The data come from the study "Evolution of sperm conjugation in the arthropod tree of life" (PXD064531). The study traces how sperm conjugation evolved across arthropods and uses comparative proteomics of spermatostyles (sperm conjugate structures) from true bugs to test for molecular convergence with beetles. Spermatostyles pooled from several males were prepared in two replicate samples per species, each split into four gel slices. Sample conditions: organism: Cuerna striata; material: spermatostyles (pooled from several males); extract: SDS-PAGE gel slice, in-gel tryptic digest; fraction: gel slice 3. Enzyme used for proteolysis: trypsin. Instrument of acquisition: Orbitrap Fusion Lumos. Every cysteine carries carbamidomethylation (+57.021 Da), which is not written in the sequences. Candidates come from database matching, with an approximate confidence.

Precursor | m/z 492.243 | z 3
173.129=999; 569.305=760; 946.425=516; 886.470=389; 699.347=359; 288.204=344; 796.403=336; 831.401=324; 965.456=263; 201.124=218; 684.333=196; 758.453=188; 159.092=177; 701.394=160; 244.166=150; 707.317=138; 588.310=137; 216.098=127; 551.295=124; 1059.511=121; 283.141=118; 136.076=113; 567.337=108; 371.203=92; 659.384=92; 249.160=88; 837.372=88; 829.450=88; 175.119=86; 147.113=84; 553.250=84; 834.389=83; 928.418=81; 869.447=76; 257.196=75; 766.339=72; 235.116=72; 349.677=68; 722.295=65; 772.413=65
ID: SIAGSLDFDPTSHK, 0.99
Modified residues: none
Chemical formula: C64H99N17O23
Theoretical neutral mass: 1473.7100 Da
Bonds covered: 8 of 13
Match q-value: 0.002
Cleavage: one end was not made by the enzyme
Residues the ladder does not order: S1-I2, A3-S5, P10-T11, S12-H13
Identified fragments: 173.129 [a2] | 569.305 [y5] | 946.425 [y8] | 831.401 [y7] | 201.124 [b2] | 684.333 [y6] | 244.166 [a3] | 216.098 [internal AGS] | 551.295 [y5-H2O] | 1059.511 [y9] | 371.203 [y3] | 147.113 [y1] | 928.418 [y8-H2O]